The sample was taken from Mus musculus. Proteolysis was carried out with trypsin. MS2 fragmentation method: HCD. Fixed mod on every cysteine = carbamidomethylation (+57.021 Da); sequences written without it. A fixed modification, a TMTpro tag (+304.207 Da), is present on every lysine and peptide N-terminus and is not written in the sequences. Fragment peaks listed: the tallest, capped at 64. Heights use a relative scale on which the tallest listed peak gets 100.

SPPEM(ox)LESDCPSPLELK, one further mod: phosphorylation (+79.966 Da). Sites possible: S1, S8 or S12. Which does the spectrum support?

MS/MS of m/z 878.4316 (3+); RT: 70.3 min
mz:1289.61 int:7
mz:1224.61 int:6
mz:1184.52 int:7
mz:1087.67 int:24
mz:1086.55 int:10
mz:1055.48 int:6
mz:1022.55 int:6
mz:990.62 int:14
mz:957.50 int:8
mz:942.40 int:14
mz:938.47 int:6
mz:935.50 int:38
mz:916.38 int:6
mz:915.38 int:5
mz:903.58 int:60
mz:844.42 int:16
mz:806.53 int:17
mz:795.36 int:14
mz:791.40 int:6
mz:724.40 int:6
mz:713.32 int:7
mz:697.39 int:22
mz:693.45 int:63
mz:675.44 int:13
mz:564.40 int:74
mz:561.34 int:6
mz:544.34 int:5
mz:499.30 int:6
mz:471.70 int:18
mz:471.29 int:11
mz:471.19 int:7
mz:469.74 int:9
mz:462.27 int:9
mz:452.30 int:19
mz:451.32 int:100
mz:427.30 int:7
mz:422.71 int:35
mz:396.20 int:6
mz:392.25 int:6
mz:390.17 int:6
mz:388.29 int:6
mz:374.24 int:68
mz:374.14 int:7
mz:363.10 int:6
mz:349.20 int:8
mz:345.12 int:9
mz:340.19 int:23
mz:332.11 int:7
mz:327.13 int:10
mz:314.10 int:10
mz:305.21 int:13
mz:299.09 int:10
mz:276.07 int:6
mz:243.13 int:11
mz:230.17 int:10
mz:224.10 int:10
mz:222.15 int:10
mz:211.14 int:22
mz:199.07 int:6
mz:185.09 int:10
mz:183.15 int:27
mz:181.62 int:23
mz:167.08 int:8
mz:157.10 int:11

Compatible with b4 at 795.36, b5 at 942.40 and b7 at 1184.52: S1. Not compatible: S8. b4 at 795.36, y6 at 990.62 and y7 at 1087.67 will fit S1 but will not fit S12. The modification is assigned to S1: S(ph)PPEM(ox)LESDCPSPLELK.

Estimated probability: 99%
Annotated peaks: internal-PS-CO = 157.10; internal-PS-H2O = 167.08; internal-PL-CO = 183.15; internal-PS = 185.09; internal-PL = 211.14; internal-LE = 243.13; internal-DC = 276.07; intact tag = 305.21; internal-ESD-H2O = 314.10; internal-ESD = 332.11; internal-PLE = 340.19; internal-CPS = 345.12; internal-SDC = 363.10; internal-PEM(ox) = 374.14; internal-EM(ox)L = 390.17; y1 = 451.32; y5^2+ = 452.30; internal-PPEM(ox) = 471.19; b2-H3PO4 = 471.29; y7^2+ = 544.34; y2 = 564.40; y3-H2O = 675.44; y3 = 693.45; b4-H3PO4 = 697.39; internal-PPEM(ox)LE = 713.32; b4 = 795.36; y4 = 806.53; b5-H3PO4 = 844.42; y5 = 903.58; b5 = 942.40; b6-H3PO4 = 957.50; y6 = 990.62; b6 = 1055.48; b7-H3PO4 = 1086.55; y7 = 1087.67; b7 = 1184.52